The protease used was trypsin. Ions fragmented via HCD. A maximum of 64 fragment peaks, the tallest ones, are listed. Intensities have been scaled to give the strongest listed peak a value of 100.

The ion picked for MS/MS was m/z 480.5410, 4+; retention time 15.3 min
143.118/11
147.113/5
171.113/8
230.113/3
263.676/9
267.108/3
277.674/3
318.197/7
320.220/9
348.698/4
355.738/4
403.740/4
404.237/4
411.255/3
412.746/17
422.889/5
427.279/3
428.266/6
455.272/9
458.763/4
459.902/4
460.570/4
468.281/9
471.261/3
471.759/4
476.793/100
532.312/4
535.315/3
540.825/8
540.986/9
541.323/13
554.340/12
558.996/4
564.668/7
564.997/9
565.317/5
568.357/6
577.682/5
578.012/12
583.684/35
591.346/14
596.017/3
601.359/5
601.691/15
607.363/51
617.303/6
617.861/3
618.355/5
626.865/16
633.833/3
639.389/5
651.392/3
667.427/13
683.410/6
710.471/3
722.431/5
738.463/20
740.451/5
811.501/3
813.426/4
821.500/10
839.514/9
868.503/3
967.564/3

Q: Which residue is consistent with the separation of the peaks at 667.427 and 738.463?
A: The observed gap, 71.036, agrees with the residue mass of alanine (A), 71.037.

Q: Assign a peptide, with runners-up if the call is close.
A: VAQRVLATQPGPGRGRKK 99%

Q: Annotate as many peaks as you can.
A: 147.113: y1; 428.266: y8^2; 476.793: y9^2; 318.197: y9^3; 540.825: y10^2; 591.346: y11^2; 626.865: y12^2; 683.410: y13^2; 583.684: y16^3; 607.363: y17^3; 171.113: b2; 455.272: b4; 554.340: b5; 277.674: b5^2; 667.427: b6; 738.463: b7; 839.514: b8; 967.564: b9; 468.281: y9-17^2; 532.312: y10-17^2; 617.861: y12-18^2; 618.355: y12-17^2; 821.500: b8-18; 411.255: b8-18^2; 143.118: a2; 427.279: a4; 710.471: a7; 230.113: internal-TQ